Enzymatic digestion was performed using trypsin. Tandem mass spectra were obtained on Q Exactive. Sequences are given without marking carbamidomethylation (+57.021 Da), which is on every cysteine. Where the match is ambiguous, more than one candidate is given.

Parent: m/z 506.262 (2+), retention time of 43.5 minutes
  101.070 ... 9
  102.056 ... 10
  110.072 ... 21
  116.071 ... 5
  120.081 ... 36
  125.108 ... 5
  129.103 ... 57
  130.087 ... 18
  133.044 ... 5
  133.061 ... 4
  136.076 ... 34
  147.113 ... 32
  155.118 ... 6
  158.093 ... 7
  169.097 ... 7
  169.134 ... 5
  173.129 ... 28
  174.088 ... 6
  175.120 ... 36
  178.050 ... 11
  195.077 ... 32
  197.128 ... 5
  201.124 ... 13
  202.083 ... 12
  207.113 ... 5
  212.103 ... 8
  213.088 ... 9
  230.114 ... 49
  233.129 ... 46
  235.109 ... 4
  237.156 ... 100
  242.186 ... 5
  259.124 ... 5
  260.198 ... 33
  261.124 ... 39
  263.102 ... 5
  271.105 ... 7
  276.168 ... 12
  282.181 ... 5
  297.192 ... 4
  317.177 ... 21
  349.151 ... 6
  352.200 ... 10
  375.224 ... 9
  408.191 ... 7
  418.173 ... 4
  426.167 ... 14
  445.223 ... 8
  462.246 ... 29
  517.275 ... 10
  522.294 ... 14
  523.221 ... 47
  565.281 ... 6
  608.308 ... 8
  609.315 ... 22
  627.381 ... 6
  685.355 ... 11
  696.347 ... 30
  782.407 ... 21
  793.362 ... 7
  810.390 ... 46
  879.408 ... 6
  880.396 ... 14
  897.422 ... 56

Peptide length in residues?
8 residues.

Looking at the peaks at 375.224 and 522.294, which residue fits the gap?
gap=147.070; residue=phenylalanine (F); residue mass=147.068

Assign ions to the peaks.
147.113 = y1, 260.198 = y2, 375.224 = y3, 522.294 = y4, 685.355 = y5, 782.407 = y6, 230.114 = b2, 129.103 = y1-H2O, 130.087 = y1-NH3, 242.186 = y2-H2O, 212.103 = b2-H2O, 213.088 = b2-NH3, 408.191 = int. PYF, 426.167 = int. YFD, 523.221 = int. PYFD, 101.070 = immonium Q, 120.081 = immonium F, 136.076 = immonium Y

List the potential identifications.
TQPYFDLK
Probability correct: 99%
Another precursor seems to contribute: LSNSFWTR [z=2] - 175.120 = y1, 201.124 = b2, 276.168 = y2, 462.246 = y3, 609.315 = y4, 696.347 = y5, 810.390 = y6, 897.422 = y7